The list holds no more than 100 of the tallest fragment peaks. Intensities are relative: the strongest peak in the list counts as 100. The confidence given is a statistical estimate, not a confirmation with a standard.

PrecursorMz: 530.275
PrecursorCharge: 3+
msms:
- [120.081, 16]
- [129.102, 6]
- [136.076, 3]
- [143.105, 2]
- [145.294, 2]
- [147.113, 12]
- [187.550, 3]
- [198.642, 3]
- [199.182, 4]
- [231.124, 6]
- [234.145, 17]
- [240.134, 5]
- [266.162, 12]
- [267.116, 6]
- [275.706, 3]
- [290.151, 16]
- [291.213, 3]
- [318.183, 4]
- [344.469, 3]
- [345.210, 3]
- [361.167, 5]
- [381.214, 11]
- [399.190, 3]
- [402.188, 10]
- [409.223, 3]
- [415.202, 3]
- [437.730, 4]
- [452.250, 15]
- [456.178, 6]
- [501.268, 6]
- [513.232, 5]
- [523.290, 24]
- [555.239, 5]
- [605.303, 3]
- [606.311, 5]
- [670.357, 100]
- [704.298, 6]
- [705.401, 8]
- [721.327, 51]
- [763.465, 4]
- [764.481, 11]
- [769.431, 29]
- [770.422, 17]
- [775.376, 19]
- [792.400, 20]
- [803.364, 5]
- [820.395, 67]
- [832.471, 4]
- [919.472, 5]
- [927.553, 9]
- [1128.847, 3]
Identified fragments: y1 +K = 147.113; y2 +S = 234.145; y3 +F = 381.214; y4 +A = 452.250; y5 +A = 523.290; y6 +F = 670.357; y7 +V = 769.431; b2 +KH = 266.162; b6 = 721.327; b6^2 = 361.167; b7 +V = 820.395; b8 +V = 919.472; y1-18 = 129.102; b6-17 = 704.298; b7-17 = 803.364; b7-17^2 = 402.188; a7 = 792.400; int(FAA) = 290.151; int(VFA) = 318.183; int(PDENV) = 555.239; imm F = 120.081
Candidates, best first:
#1 KHPDENVVFAAFSK - 99%
Formula: C73H109N19O21
Calculated monoisotopic mass: 1587.8045 Da
Backbone bonds with an ion: 9 of 13
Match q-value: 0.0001
Measured neutral mass: 1587.803 Da
Stretches of unproven order: K1-H2, P3-N6

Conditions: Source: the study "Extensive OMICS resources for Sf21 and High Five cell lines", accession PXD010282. The study's record names Spodoptera frugiperda and Trichoplusia ni. Enzymatic digestion was performed using trypsin. The software merged each recognised isotope cluster into one peak at charge 1.